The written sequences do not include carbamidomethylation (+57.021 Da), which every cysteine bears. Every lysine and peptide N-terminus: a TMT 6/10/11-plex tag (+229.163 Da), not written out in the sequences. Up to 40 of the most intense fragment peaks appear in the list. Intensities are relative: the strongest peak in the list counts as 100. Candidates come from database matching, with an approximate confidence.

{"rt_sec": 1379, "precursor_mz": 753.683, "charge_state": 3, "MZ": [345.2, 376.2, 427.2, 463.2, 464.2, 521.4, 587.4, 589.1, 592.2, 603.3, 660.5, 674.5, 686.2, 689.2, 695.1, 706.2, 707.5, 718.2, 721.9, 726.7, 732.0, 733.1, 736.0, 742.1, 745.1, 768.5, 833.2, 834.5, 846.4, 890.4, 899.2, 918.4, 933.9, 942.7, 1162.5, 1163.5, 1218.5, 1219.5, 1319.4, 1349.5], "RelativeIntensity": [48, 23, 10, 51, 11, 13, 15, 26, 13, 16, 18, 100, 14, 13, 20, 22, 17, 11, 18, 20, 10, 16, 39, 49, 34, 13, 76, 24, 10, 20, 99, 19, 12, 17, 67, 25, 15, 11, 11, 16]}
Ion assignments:
376.2  y1
427.2  y5 2+
463.2  y2
464.2  y2 13C
521.4  y7 2+
592.2  y3
660.5  b9 2+
689.2  y4-NH3 or a4
706.2  y4
707.5  y10 2+
768.5  b11-H2O 2+
834.5  b12 2+
846.4  b5
899.2  b13 2+
1218.5  b8
1219.5  b8 13C
1319.4  b9
Proposed peptides:
#1 QEETENEETSM(+15.99)NESK (0.99)
Molecular formula: C84[13C]8H149N21[15N]2O40S | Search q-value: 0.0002 | Precursor neutral mass: 2258.027 Da

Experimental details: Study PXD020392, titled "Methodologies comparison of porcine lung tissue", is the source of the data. Origin (species): Sus scrofa domesticus. Sample conditions: material: lung tissue; tmt mix: control and hydrogen sulfide inhalation lung samples; fraction: fraction 4. Peptides were produced with trypsin as the protease. Instrument: Orbitrap Fusion Lumos; fragmentation: CID. Low-resolution MS/MS; allow 0.5 m/z on fragment masses.